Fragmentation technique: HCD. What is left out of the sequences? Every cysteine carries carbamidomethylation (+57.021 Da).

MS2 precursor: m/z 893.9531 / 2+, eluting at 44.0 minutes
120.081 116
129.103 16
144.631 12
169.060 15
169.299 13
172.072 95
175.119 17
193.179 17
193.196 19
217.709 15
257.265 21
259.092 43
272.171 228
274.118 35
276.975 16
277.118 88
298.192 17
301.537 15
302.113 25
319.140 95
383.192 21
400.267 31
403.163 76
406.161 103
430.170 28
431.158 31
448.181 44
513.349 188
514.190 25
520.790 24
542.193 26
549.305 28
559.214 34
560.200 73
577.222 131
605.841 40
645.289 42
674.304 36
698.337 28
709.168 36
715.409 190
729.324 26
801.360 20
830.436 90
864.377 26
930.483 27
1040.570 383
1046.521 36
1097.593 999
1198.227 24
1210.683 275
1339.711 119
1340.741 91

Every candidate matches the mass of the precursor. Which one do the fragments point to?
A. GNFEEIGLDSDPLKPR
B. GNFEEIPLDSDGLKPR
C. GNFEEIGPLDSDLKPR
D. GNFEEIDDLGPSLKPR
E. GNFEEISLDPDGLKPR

C, GNFEEIGPLDSDLKPR. How many b and y ions does each candidate match? 15 for A, 13 for B, 17 for C, 13 for D and 13 for E.

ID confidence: 99%
Assigned peaks: {"y10": 1097.593, "y9": 1040.570, "y11": 1210.683, "y2": 272.171, "y6": 715.409, "y4": 513.349, "b5": 577.222, "y12": 1339.711, "imm(F)": 120.081, "int(FEE)": 406.161, "b3": 319.140, "b2": 172.072, "y7": 830.436, "int(FE)": 277.118, "b5-NH3": 560.200, "b4": 448.181, "int(EE)": 259.092, "y11^2+": 605.841, "b5-H2O": 559.214, "y3": 400.267, "b4-NH3": 431.158, "b4-H2O": 430.170, "y10^2+": 549.305, "b7-H2O": 729.324, "b3-NH3": 302.113, "y9^2+": 520.790, "int(GPLD)": 383.192, "y1": 175.119}